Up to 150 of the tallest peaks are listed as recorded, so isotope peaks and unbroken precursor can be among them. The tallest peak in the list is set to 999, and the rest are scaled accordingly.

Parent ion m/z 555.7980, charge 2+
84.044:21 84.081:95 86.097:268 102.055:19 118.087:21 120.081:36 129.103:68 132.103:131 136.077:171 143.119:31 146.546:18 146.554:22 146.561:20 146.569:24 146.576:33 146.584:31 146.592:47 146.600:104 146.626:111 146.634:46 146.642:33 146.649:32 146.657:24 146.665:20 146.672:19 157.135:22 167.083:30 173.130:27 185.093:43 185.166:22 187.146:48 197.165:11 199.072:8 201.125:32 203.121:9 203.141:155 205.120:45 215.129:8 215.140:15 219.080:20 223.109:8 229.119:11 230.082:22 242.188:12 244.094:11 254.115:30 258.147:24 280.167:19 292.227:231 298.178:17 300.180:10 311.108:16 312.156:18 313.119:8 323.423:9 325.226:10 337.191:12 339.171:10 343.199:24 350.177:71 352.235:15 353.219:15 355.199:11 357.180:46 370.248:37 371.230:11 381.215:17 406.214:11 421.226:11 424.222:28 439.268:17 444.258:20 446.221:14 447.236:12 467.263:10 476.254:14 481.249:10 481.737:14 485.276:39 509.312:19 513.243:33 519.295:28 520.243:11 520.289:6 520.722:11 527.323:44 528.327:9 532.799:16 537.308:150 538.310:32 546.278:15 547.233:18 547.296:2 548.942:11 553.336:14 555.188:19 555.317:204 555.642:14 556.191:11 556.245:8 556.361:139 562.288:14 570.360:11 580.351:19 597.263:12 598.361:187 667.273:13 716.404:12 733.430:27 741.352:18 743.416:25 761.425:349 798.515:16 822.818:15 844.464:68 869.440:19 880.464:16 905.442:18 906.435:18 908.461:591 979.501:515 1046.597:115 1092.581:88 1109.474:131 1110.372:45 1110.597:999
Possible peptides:
1. KLQDLYM[Oxidation]AL [99%]
Modified residues: oxidation on M7
Chemical formula: C50H83N11O15S
Share of listed intensity explained: 58%
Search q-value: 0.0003
From protein: ATP-dependent RNA helicase DHX29 (DHX29, Q7Z478)
Protein positions: 123-131
Taxon: Homo sapiens
Measured neutral mass: 1109.581 Da
Residues whose order the peaks leave open: K1-L2
Fragment annotation: 84.044 = imm Q-NH3, 84.081 = imm K-NH3, 86.097 = imm L/I, 132.103 = y1, 136.077 = imm Y, 201.125 = internal DL-CO, 203.141 = y2, 219.080 = internal M[Oxidation]A, 229.119 = internal DL, 242.188 = b2, 244.094 = internal QD, 311.108 = internal YM[Oxidation], 350.177 = y3, 352.235 = b3-H2O, 353.219 = b3-NH3, 357.180 = internal LQD, 370.248 = b3, 381.215 = b6^2, 446.221 = b7-NH3^2, 467.263 = b4-H2O, 481.249 = b8-H2O^2, 481.737 = b8-NH3^2, 485.276 = b4, 513.243 = y4, 520.243 = internal QDLY, 580.351 = b5-H2O, 598.361 = b5, 733.430 = a6, 741.352 = y6, 743.416 = b6-H2O, 761.425 = b6, 844.464 = b7-CH4SO, 880.464 = a7, 908.461 = b7, 979.501 = b8, 1110.597 = p

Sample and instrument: The biological source of the sample is Homo sapiens. The sample: run type: fraction series; strain: SK-N-MC expressing HLA-A*02:01; material: cells; health: Ewing sarcoma; treatment: untreated; extract: HLA class I peptides (bb7.2 immunoprecipitation); fraction: 10. Peptides analyzed as is, no protease digest. These spectra were measured on Orbitrap Fusion.